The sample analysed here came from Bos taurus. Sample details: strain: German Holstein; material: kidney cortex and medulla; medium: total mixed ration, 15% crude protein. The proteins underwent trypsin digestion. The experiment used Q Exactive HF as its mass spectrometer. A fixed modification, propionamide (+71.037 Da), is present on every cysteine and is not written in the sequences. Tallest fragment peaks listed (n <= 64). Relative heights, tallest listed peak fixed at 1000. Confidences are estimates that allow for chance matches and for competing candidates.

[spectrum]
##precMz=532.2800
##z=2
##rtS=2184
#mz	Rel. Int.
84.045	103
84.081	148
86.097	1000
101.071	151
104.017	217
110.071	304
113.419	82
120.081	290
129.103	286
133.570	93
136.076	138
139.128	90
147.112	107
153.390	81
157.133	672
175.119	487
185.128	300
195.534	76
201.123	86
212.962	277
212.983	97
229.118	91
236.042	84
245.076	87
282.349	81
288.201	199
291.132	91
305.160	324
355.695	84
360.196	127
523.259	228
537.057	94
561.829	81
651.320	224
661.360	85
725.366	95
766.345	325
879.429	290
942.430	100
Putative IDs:
1. AIIDQYGQR - 0.99
Mods: none
Formula: C46H74N14O15
Precursor error: -0.3 ppm
Cleavages seen: 6 of 8
Source protein: Rab proteins geranylgeranyltransferase component A (CHM, F1MS24)
Measured neutral mass: 1062.545 Da
Order not fixed by the main ion series: A1-I2, G7-Q8
Assigned peaks:
175.12 → y1
360.20 → y3
523.26 → y4
651.32 → y5
766.35 → y6
879.43 → y7
185.13 → b2
157.13 → a2
201.12 → internal ID-28
229.12 → internal ID
84.05 → Imm-Q-17
86.10 → Imm-L/I
101.07 → Imm-Q
136.08 → Imm-Y